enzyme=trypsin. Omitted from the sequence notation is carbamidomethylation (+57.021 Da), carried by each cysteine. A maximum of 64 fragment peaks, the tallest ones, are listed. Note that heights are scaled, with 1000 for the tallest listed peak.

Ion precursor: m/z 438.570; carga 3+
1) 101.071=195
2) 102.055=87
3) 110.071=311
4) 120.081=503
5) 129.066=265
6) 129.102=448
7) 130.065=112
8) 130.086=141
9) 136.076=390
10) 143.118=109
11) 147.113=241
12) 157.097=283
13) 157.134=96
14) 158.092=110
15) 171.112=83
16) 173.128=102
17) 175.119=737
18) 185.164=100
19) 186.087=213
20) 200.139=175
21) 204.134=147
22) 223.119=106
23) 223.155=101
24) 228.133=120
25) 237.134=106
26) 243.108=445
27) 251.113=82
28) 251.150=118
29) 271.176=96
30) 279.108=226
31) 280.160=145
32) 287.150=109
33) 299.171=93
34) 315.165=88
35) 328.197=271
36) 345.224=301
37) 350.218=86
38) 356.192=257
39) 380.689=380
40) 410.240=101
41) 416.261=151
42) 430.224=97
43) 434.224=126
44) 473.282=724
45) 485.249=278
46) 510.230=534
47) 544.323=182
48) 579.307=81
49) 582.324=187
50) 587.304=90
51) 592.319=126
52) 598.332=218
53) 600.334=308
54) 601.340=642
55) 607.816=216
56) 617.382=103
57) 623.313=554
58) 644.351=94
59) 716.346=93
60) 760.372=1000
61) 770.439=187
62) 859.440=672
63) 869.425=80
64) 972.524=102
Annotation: 101.071 internal GA-CO; 110.071 imm(H); 129.066 internal GA; 129.102 a2; 136.076 imm(Y); 143.118 internal IG-CO; 157.097 b2; 158.092 y1-NH3; 171.112 internal IG; 175.119 y1; 186.087 internal AN; 200.139 a3; 223.155 internal HI-CO; 228.133 b3; 237.134 internal VH; 243.108 internal GAN; 251.150 internal HI; 299.171 internal ANI; 350.218 internal IVH; 356.192 internal GANI; 380.689 y6²⁺; 430.224 y7²⁺; 510.230 y4; 579.307 y10²⁺; 607.816 y11²⁺; 623.313 y5; 760.372 y6; 859.440 y7; 972.524 y8
Proposed sequence: VGANIVHIGYDR
Match confidence: high, 99%
Calculated mass: 1312.6888 Da; Explained intensity: 55%; Cleavages seen: 9 of 11; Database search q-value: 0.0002; Measured neutral mass: 1312.688 Da; Order taken from the database: G9-D11